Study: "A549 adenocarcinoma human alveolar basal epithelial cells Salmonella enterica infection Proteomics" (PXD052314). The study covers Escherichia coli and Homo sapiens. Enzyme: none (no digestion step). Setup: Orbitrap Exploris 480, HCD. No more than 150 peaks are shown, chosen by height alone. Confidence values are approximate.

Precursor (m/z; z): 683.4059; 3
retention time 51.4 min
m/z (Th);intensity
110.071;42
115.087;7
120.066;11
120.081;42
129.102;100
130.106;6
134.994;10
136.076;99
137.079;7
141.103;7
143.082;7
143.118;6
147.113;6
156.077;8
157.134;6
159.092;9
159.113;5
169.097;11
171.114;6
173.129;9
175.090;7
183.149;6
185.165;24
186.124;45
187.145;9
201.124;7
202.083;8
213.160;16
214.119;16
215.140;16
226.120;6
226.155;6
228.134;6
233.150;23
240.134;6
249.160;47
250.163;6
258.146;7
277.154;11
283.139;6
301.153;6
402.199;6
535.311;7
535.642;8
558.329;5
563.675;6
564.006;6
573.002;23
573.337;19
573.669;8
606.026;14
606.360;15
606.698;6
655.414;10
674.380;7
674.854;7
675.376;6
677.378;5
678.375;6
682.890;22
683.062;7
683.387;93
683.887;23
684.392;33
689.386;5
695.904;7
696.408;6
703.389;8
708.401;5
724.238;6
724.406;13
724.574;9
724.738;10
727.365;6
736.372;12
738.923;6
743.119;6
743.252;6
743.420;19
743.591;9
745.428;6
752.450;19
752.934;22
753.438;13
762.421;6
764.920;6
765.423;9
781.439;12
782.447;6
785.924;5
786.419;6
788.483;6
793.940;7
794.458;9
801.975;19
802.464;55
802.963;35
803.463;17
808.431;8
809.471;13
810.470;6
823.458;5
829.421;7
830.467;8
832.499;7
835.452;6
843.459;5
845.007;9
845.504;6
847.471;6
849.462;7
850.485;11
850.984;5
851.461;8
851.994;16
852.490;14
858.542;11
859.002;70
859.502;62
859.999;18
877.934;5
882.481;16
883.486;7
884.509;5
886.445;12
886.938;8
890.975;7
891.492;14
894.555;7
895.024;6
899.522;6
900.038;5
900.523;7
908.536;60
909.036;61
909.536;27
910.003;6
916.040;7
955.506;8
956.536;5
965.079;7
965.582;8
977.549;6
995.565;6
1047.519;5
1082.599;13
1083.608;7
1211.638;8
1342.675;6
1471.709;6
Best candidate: NVGKARGFFKKGDVVIVLT - almost certain, 99%
Monoisotopic mass: 2047.1942 Da | Precursor error: +0.8 ppm | Bond coverage: 7 of 18 | Source protein: Pyruvate kinase PKM (PKM, P14618) | Location: 495-513 | Species: Homo sapiens | Observed mass: 2047.196 Da | Residues the ladder does not order: N1-V2, G3-F8, F9-D13
Fragment annotation:
  859.002 b16++
  859.502 b16++ M+1
  909.036 b17++ M+1
  908.536 b17++
  802.464 b15++
  186.124 a2+
  120.081 imm. F
  802.963 b15++ M+1
  909.536 b17++ M+2
  233.150 y2+
  859.999 b16++ M+2
  803.463 b15++ M+2
  214.119 b2+
  215.140 y2-H2O+
  120.066 y1+
  850.485 b16-NH3++
  703.389 b13++
  965.582 b18++ M+1
  830.467 b8+
  793.940 b15-NH3++
  965.079 b18++
  301.153 int KGD
  850.984 b16-NH3++ M+1